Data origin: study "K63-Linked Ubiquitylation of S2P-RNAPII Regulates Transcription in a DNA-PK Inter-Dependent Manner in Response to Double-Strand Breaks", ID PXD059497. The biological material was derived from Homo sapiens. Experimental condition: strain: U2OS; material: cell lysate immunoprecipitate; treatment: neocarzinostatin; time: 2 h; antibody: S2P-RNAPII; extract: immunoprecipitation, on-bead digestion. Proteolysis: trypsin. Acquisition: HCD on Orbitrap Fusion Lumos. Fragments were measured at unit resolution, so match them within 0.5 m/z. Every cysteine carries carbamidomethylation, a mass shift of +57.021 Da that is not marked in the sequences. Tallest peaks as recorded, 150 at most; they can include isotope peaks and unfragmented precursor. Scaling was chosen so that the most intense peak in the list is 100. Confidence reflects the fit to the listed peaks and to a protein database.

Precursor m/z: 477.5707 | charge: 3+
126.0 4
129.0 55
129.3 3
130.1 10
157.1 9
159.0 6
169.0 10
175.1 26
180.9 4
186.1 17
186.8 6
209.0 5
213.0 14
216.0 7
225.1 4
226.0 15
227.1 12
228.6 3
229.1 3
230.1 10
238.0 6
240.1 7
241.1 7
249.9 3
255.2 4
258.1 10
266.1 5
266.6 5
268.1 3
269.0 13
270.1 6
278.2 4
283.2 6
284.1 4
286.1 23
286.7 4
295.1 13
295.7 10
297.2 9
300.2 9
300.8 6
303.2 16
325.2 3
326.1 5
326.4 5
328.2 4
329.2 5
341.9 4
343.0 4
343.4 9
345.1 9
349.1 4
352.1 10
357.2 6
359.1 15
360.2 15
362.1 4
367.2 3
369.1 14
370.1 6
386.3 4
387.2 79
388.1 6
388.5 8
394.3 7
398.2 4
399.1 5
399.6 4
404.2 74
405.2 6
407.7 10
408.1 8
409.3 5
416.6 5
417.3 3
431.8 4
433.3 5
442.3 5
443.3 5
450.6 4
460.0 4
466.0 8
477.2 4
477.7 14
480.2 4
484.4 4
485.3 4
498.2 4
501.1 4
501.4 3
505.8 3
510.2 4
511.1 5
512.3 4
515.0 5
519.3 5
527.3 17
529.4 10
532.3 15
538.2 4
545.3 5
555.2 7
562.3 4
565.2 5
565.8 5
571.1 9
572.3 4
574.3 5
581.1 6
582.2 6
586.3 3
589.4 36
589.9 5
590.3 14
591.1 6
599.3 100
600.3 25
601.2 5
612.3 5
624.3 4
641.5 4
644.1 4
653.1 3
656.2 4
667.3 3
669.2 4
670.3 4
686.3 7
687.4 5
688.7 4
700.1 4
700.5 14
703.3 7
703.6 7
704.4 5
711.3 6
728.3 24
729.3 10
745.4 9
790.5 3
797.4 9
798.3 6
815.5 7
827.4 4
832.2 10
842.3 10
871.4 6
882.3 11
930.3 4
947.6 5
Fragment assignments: 175.1: y1+ +R, 303.2: y2+ +Q, 404.2: y3+ +T, 532.3: y4+ +K, 589.4: y5+ +G, 295.1: y5++, 352.1: y6++ +N, 286.1: b2+ +RE, 387.2: b3+ +T, 599.3: b5+ +PD, 300.2: b5++, 728.3: b6+ +E, 842.3: b7+ +N, 157.1: y1-H2O+, 369.1: b3-H2O+, 129.0: a1+, 258.1: a2+, 359.1: a3+, 388.1: b3+ 13C, 405.2: y3+ 13C, 600.3: b5+ 13C, 729.3: b6+ 13C
Sequence: RETPDENGKTQR - high
Calculated monoisotopic mass: 1429.6910 Da
Bonds covered: 9 of 11
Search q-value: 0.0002
From protein: Lysine-specific demethylase 9 (RSBN1, Q5VWQ0)